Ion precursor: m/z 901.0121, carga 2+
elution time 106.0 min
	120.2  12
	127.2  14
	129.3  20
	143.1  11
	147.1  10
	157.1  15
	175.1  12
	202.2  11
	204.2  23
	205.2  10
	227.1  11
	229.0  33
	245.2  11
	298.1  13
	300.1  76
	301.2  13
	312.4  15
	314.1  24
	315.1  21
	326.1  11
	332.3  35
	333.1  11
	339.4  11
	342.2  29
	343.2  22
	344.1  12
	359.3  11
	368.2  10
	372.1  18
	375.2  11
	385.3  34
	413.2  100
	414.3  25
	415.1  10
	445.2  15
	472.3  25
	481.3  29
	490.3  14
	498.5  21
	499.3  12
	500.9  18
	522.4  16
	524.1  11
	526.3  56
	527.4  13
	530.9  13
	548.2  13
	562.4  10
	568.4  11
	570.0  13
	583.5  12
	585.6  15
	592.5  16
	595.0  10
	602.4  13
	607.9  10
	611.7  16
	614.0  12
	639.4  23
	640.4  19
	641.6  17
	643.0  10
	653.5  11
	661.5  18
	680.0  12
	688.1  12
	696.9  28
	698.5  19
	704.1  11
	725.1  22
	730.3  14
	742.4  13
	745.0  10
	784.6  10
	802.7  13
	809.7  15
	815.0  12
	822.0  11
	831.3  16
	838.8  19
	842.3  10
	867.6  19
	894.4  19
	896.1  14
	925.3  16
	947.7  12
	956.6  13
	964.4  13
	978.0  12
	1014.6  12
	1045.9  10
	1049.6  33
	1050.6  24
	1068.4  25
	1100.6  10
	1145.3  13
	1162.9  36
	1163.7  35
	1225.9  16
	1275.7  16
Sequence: AIDLLILDDVQFIQGK (confidence 99%)
Chemical formula: C83H137N19O25 | Calculated monoisotopic mass: 1800.0033 Da | Precursor mass error: +3.5 ppm | Share of listed intensity explained: 30% | Cleavages seen: 11 of 15 | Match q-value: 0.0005 | Protein match: Chromosomal replication initiator protein DnaA (dnaA, A0AAX3WHE8) | Taxon: Methylorubrum extorquens
Labelled peaks:
147.1: y_1 +K
204.2: y_2 +G
332.3: y_3 +Q
445.2: y_4 +I
592.5: y_5 +F
1049.6: y_9
1275.7: y_11 +IL
300.1: b_3 +AID
413.2: b_4 +L
526.3: b_5 +L
639.4: b_6 +I
867.6: b_8 +LD
157.1: a_2
385.3: a_4
120.2: Imm-F
414.3: b_4+i
527.4: b_5+i
1050.6: y_9+i

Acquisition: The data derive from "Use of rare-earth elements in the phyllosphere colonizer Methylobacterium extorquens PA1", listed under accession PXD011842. Species sampled: Methylorubrum extorquens PA1. Sample details: strain: PA1; material: bacterial cells. Proteins were subjected to digestion with trypsin. The fragmentation method was HCD, and the measurements were made on Orbitrap Fusion. Fragment m/z values are accurate only to about 0.5.